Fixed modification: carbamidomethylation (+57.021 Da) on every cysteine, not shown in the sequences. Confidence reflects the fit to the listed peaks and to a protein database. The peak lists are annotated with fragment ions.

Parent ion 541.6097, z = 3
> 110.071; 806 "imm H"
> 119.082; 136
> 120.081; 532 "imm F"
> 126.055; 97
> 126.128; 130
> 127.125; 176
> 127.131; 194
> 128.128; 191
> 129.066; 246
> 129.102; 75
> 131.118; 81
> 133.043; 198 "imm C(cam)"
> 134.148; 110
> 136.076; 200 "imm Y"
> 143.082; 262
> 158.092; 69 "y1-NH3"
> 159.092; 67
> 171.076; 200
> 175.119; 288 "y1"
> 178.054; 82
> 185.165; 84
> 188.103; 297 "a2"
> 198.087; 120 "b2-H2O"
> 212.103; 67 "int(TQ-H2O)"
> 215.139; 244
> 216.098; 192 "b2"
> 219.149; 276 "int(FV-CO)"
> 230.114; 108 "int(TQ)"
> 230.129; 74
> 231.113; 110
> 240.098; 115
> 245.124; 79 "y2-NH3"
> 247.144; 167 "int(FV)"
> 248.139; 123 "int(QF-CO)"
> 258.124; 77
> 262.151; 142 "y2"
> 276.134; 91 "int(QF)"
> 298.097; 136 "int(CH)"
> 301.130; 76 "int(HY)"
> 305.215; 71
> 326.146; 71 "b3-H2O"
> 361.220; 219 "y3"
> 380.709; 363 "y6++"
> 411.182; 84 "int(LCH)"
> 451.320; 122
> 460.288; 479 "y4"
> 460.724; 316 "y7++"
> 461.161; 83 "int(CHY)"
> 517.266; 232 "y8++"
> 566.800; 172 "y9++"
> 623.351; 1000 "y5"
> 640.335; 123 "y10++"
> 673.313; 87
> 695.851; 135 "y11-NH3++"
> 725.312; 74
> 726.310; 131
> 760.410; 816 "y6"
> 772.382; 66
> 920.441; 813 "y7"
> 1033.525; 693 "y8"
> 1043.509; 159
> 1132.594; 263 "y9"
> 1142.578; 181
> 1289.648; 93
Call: NTQFVLCHYVVSR, probability 99%
Chemical formula: C72H111N21O20S
Error: +2.3 ppm
Species: Mus musculus
Neutral mass: 1621.807 Da
Order taken from the database: N1-T2

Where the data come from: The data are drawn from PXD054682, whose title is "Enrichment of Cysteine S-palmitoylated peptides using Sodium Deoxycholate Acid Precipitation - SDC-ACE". The study covers Acyrthosiphon pisum and Mus musculus. Recorded for this sample: material: tissue membrane protein fraction (pooled TMT mix of six tissues); tmt channels: kidney, heart, brain, liver, brown adipose tissue, white adipose tissue (2 replicates each), tissue mixture; extract: SDC-ACE enriched de-palmitoylated peptides; method: TMTpro labelling, high pH RP fractionation, Orbitrap Exploris 480, HCD; fraction: high pH fraction 03. enzyme=trypsin. Precursors were fragmented using HCD.